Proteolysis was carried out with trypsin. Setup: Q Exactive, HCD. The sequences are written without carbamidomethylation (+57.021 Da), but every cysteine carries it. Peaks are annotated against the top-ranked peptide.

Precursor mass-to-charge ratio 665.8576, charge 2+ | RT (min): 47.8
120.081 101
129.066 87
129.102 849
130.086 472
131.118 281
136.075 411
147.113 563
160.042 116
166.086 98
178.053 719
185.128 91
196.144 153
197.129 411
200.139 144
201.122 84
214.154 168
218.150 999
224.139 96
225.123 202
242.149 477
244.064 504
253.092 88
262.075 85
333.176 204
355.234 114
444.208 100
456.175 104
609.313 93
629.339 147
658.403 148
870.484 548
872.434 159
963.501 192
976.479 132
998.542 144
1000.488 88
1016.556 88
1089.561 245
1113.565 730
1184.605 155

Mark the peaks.
147.113 [y1], 218.150 [y2], 333.176 [y3], 976.479 [y8], 1089.561 [y9], 609.313 [y10++], 242.149 [b2], 355.234 [b3], 658.403 [b5], 870.484 [b7], 998.542 [b8], 1113.565 [b9], 1184.605 [b10], 129.102 [y1-H2O], 130.086 [y1-NH3], 200.139 [y2-H2O], 201.122 [y2-NH3], 444.208 [y4-NH3], 224.139 [b2-H2O], 225.123 [b2-NH3], 214.154 [a2], 456.175 [int. PDQN[Deamidated]], 120.081 [immonium F]

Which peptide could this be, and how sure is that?
IQLFRPDQN[Deamidated]AK - 99%